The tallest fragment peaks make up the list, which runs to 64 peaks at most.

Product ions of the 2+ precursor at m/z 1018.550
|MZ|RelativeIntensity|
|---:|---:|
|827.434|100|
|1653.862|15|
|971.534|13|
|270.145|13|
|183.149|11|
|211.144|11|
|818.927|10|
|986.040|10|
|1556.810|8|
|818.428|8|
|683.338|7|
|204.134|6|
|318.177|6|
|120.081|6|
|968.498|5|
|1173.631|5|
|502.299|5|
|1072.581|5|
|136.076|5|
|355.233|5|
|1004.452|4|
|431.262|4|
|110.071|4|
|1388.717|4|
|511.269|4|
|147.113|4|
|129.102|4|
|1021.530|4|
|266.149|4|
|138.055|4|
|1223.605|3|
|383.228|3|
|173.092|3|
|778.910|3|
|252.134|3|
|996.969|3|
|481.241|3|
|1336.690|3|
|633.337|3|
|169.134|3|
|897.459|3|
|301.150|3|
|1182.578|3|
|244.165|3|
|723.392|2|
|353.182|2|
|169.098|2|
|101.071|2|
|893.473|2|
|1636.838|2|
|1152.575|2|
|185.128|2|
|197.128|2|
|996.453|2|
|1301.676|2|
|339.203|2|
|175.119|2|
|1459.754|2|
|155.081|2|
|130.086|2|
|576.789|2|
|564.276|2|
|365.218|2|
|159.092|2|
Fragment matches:
y1 +K: 147.113
y2 +G: 204.134
y3 +N: 318.177
y4 +L: 431.262
y5 +A: 502.299
y6 +M: 633.337
y9 +PLQ: 971.534
y10 +T: 1072.581
y11 +T: 1173.631
y12 +Q: 1301.676
y13 +S: 1388.717
y14 +A: 1459.754
y15 +P: 1556.810
y15^2: 778.910
y16 +P: 1653.862
y16^2: 827.434
b2 +TA: 173.092
b3 +P: 270.145
b4 +L: 383.228
y1-18: 129.102
y1-17: 130.086
y3-17: 301.150
y16-17: 1636.838
y16-18^2: 818.428
y16-17^2: 818.927
b2-18: 155.081
b3-18: 252.134
b4-18: 365.218
a4: 355.233
internal-AP: 169.098
internal-PL-28: 183.149
internal-AL: 185.128
internal-PL: 211.144
internal-PPA: 266.149
internal-PLQ: 339.203
internal-PPAS: 353.182
internal-PPASQ: 481.241
immonium Q: 101.071
Match: TAPLPPASQTTPLQMALNGK
ID confidence: firm
Modified residues: none; Chemical formula: C89H150N24O28S; Organism: Homo sapiens; Neutral mass: 2035.085 Da

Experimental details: Taxonomy: Homo sapiens. Sample conditions: strain: HEK293; material: cells; extract: total proteome; method: SILAC labelling; fraction: 04. Proteolysis was carried out with trypsin. Fragmentation technique: HCD.